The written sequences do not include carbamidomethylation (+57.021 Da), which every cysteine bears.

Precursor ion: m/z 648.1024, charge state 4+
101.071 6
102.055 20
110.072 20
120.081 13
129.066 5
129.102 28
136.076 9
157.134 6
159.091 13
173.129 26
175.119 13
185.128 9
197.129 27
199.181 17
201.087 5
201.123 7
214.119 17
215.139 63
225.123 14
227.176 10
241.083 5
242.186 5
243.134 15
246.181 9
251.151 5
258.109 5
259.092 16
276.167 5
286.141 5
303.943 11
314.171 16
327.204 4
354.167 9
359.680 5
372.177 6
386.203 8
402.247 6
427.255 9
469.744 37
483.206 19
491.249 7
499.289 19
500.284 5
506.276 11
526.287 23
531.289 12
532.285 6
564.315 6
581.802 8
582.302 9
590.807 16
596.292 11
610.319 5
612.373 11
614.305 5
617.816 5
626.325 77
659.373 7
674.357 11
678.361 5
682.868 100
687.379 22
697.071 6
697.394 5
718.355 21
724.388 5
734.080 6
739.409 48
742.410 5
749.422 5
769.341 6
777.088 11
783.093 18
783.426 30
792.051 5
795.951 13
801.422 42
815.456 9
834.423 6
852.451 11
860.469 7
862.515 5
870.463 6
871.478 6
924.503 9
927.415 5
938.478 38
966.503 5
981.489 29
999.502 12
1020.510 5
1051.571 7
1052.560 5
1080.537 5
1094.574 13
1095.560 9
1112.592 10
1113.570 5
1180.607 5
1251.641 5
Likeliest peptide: EIEELKQELILAEIHNGVEQVR
Estimated probability: 0.99
Not ruled out: none in contention
Calculated mass: 2588.3810 Da | Bonds covered: 18 of 21 | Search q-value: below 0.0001 | Species: Mus musculus | Order not shown by the fragments: E1-I2, G17-V18, Q20-V21
Matched peaks:
m/z 101.071: imm Q
m/z 102.055: a1
m/z 110.072: imm H
m/z 157.134: LA-28 internal
m/z 175.119: y1
m/z 185.128: LA internal
m/z 199.181: LI-28 internal
m/z 201.087: AE internal
m/z 215.139: a2
m/z 225.123: b2-18
m/z 227.176: LI internal
m/z 241.083: EE-18 internal
m/z 242.186: LK internal
m/z 243.134: b2
m/z 251.151: IH internal
m/z 258.109: QE internal
m/z 259.092: EE internal
m/z 286.141: GVE internal
m/z 314.171: LAE internal
m/z 354.167: b3-18
m/z 372.177: b3
m/z 386.203: KQE internal
m/z 402.247: y3
m/z 427.255: ILAE internal
m/z 469.744: y8^2
m/z 483.206: b4-18
m/z 491.249: b8-18^2
m/z 499.289: ELKQ internal
m/z 526.287: y9^2
m/z 531.289: y4
m/z 581.802: y10-18^2
m/z 582.302: y10-17^2
m/z 590.807: y10^2
m/z 596.292: b5-18
m/z 614.305: b5
m/z 617.816: y11-17^2
m/z 626.325: y11^2
m/z 659.373: y17^3
m/z 674.357: y12-17^2
m/z 682.868: y12^2
m/z 687.379: y6
m/z 697.071: y18^3
m/z 724.388: b6-18
m/z 739.409: y13^2
m/z 783.093: y20^3
m/z 783.426: y20^3 13C
m/z 795.951: y14^2
m/z 801.422: y7
m/z 852.451: b7-18
m/z 860.469: y15^2
m/z 870.463: b7
m/z 924.503: y16^2
m/z 938.478: y8
m/z 981.489: b8-18
m/z 999.502: b8
m/z 1051.571: y9
m/z 1094.574: b19^2
m/z 1095.560: b9-17
m/z 1112.592: b9
m/z 1180.607: y10
m/z 1251.641: y11

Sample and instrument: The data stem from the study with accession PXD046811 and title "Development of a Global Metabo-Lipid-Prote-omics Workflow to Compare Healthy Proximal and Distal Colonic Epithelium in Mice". organism=Mus musculus. Recorded for this sample: genotype: wild type; health: healthy. Protease used: trypsin. Peptides were fragmented with HCD and the spectra were recorded on Q Exactive HF-X.